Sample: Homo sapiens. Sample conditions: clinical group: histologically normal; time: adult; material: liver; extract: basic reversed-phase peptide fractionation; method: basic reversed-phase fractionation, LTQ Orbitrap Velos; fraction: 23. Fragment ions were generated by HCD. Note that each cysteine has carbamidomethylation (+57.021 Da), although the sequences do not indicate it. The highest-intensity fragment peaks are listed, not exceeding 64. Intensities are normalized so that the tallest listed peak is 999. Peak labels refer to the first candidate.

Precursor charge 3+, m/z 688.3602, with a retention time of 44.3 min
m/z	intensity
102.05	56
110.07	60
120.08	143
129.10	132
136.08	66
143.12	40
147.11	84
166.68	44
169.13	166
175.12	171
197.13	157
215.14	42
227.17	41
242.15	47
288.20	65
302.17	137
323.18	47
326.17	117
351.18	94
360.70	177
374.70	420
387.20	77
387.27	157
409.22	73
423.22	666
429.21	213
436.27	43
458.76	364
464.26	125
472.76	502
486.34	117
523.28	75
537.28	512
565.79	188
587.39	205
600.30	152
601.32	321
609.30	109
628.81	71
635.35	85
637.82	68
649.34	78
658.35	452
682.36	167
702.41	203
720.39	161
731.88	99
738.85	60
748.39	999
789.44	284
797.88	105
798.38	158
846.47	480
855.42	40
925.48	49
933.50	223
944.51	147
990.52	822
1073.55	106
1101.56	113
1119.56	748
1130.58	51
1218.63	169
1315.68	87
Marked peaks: 175.12 [y1 +R], 288.20 [y2 +I], 387.27 [y3 +V], 486.34 [y4 +V], 587.39 [y5 +T], 702.41 [y6 +D], 789.44 [y7 +S], 846.47 [y8 +G], 933.50 [y9 +S], 990.52 [y10 +G], 1119.56 [y11 +E], 1218.63 [y12 +V], 1315.68 [y13 +P], 658.35 [y13^2+], 731.88 [y14^2+ +F], 925.48 [y17^2+ +HIH], 351.18 [b4], 464.26 [b5 +I], 601.32 [b6 +H], 748.39 [b7 +F], 374.70 [b7^2+], 423.22 [b8^2+ +P], 944.51 [b9 +V], 472.76 [b9^2+], 1073.55 [b10 +E], 537.28 [b10^2+], 1130.58 [b11 +G], 565.79 [b11^2+], 609.30 [b12^2+ +S], 637.82 [b13^2+ +G], 738.85 [b15^2+ +SD], 1101.56 [y11-H2O], 649.34 [y13-H2O^2+], 600.30 [b12-H2O^2+], 628.81 [b13-H2O^2+], 323.18 [a4], 436.27 [a5], 720.39 [a7], 682.36 [precursor-H2O^3+], 169.13 [PV-CO internal], 197.13 [PV internal], 326.17 [PVE internal], 102.05 [immonium E], 110.07 [immonium H], 120.08 [immonium F]
Putative peptide: GGVHIHFPVEGSGSDTVVIR
P(correct): 0.99
Modified residues: none
Precursor mass error: -0.4 ppm
Bond coverage: 17 of 19
Order taken from the database: G1-V3